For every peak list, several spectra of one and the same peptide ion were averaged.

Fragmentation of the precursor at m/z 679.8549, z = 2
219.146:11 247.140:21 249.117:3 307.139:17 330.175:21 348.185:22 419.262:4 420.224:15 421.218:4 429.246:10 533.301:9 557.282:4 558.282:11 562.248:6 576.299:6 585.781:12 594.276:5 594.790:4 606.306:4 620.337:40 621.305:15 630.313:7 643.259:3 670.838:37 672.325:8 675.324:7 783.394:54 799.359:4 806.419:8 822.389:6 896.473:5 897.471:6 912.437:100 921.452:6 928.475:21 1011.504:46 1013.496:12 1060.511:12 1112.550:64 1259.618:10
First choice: VFTVEYSLIC[Carbamidomethyl]K
Certainty: 99%
Modified residues: carbamidomethylation on C10 | Explained intensity: 79% | Backbone bonds with an ion: 9 of 10 | Stretches of unproven order: C10-K11
Peaks accounted for: 219.146 [a2] | 247.140 [b2] | 249.117 [internal-FT] | 307.139 [y2] | 330.175 [b3-H2O] | 348.185 [b3] | 420.224 [y3] | 429.246 [b4-H2O] | 533.301 [y4] | 558.282 [b5-H2O] | 576.299 [b5] | 620.337 [y5] | 621.305 [y10-H2O(2+)] | 630.313 [y10(2+)] | 670.838 [parent-H2O(2+)] | 783.394 [y6] | 912.437 [y7] | 921.452 [b8-H2O] | 1011.504 [y8] | 1112.550 [y9] | 1259.618 [y10]

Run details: Sample from Zea mays. Fragmentation was done with CID.